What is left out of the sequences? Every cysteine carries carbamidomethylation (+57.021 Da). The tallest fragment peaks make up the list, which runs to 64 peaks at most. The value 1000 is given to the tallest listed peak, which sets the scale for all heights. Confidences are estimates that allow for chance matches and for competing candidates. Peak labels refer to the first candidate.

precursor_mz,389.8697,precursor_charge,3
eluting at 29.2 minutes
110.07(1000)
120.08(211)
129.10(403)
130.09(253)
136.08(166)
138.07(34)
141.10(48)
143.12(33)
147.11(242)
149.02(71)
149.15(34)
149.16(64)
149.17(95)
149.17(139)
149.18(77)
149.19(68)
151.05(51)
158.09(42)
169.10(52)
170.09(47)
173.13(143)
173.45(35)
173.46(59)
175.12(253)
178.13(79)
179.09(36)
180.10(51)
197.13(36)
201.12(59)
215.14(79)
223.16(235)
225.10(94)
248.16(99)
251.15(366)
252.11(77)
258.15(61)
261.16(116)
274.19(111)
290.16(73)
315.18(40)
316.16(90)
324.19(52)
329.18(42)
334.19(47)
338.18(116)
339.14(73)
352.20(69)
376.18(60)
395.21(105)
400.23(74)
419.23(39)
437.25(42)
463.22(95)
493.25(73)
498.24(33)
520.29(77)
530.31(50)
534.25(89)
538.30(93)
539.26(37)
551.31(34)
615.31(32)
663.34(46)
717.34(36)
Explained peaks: 147.11: y1 +K, 248.16: y2 +T, 493.25: y4 +NM, 717.34: y6 +SH, 251.15: b2 +HL, 352.20: b3 +T, 538.30: b5 +VS, 338.18: b6²⁺ +H, 395.21: b7²⁺ +N, 129.10: y1-H2O, 130.09: y1-NH3, 334.19: b3-H2O, 520.29: b5-H2O, 329.18: b6-H2O²⁺, 223.16: a2, 173.13: int. TV-CO, 197.13: int. LT-H2O, 201.12: int. TV, 215.14: int. LT, 225.10: int. SH, 252.11: int. HN, 339.14: int. SHN, 110.07: imm H
Top candidate: HLTVSHNMTK
Confidence: very strong
Precursor error: +0.6 ppm
Explained intensity: 57%
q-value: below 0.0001
Neutral mass: 1166.587 Da
Order taken from the database: H1-L2

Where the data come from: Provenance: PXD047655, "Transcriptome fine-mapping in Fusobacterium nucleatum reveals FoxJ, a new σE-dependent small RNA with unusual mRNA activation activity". The origin of the sample is Fusobacterium nucleatum subsp. nucleatum ATCC 23726. The sample: strain: ATCC 23726; material: cells; genome: NZ_CP028109.1. The peptides result from digestion with trypsin. Tandem mass spectra were obtained on Orbitrap Fusion by means of HCD fragmentation.